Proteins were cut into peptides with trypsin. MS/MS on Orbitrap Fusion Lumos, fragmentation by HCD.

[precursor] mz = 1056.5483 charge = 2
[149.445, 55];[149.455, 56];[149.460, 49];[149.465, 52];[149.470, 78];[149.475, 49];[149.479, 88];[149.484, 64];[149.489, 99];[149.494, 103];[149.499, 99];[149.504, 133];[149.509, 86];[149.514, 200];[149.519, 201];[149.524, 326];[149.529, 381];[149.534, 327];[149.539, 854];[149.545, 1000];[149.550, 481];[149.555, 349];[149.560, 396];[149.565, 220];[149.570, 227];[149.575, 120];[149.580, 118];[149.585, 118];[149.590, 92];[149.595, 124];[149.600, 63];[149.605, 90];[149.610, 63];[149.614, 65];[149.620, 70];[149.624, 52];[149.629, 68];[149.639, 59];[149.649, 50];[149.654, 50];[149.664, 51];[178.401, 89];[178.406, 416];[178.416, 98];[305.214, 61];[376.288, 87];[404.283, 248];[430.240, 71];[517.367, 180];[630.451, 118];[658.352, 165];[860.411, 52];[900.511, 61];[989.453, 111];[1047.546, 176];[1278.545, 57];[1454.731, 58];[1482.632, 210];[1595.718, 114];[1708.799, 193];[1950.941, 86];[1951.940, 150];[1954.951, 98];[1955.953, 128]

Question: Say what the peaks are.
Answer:
430.240  y4
658.352  y6
860.411  y8
989.453  y9
1278.545  y12
1482.632  y14
1595.718  y15
1708.799  y16
404.283  b1
517.367  b2
630.451  b3
1454.731  b11
376.288  a1
1047.546  precursor-H2O^2
305.214  whole tag

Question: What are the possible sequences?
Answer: [TMTpro]-VLLGFSSDESDVEASPR (confident)

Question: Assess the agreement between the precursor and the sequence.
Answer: Error +5.4 ppm vs. calculated m/z 1056.5426.